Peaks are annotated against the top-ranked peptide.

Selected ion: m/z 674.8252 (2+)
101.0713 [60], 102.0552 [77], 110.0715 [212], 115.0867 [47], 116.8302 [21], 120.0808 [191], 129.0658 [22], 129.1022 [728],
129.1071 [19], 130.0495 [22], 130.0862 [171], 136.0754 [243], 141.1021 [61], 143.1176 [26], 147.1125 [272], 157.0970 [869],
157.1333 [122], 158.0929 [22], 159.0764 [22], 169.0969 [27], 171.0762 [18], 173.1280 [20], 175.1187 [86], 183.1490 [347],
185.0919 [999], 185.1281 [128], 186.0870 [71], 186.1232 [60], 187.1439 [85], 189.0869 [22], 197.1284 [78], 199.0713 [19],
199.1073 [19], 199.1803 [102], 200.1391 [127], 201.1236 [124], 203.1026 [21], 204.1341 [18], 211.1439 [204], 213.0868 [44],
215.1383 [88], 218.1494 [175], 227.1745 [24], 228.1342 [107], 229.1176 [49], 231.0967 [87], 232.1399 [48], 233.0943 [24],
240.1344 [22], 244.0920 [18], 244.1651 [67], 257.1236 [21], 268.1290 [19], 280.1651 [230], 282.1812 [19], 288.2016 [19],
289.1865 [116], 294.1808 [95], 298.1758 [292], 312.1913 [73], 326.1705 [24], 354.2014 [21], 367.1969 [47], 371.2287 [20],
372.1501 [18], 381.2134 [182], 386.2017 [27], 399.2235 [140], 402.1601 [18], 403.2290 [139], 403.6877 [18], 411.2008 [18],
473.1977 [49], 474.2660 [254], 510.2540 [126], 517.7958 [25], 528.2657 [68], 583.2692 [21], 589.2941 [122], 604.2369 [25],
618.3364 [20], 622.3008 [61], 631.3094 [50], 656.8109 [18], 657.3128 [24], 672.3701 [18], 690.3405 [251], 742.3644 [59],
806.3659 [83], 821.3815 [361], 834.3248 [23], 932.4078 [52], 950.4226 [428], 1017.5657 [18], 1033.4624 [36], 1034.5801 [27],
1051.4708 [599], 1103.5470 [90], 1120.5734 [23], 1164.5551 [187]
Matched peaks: 185.09 -> b2+, 157.10 -> a2+, 129.10 -> y1-H2O+, 1051.47 -> y10+, 950.42 -> y9+, 821.38 -> y8+, 183.15 -> internal PL-CO, 298.18 -> b3+, 147.11 -> y1+, 474.27 -> y5+, 690.34 -> y7+, 280.17 -> b3-H2O+, 211.14 -> internal PL, 1164.56 -> y11+, 381.21 -> b4-H2O+, 218.15 -> y2+, 130.09 -> y1-NH3+, 399.22 -> b4+, 403.23 -> y4+, 200.14 -> y2-H2O+, 510.25 -> b5-H2O+, 201.12 -> y2-NH3+, 589.29 -> y6+, 289.19 -> y3+, 294.18 -> internal PLT-H2O, 215.14 -> internal LT, 231.10 -> internal TE, 187.14 -> internal LT-CO, 197.13 -> internal LT-H2O, 102.06 -> E immonium, 312.19 -> internal PLT, 186.09 -> internal AN, 528.27 -> b5+, 622.30 -> y12-H2O++, 932.41 -> y9-H2O+, 631.31 -> y12++, 213.09 -> internal TE-H2O, 1033.46 -> y10-H2O+, 386.20 -> y4-NH3+, 233.09 -> internal MT, 158.09 -> internal AN-CO, 203.10 -> internal TE-CO, 257.12 -> internal ANA, 371.23 -> a4+, 402.16 -> internal TDAN, 372.15 -> internal DANA
Suggested sequence: SPLTEMTDANAAK
Probability: 99%
Mods: none; Error: +1.3 ppm; Matched intensity: 77%; Bonds covered: 12 of 12; From protein: 4-hydroxy-tetrahydrodipicolinate synthase (dapA, C7GAJ1); Residues: 271-283; Organism: Roseburia intestinalis; Observed mass: 1347.636 Da; Order taken from the database: none

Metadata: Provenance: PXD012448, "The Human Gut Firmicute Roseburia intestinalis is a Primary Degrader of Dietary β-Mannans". Sampled organism(s): Roseburia intestinalis L1-82. Sample conditions: strain: L1-82; genome: PRJNA30005; medium: YCFA with 0.5% glucose; time: mid-exponential phase. Proteins were cut into peptides with trypsin. Fragmentation was carried out by HCD, with Q Exactive as the instrument.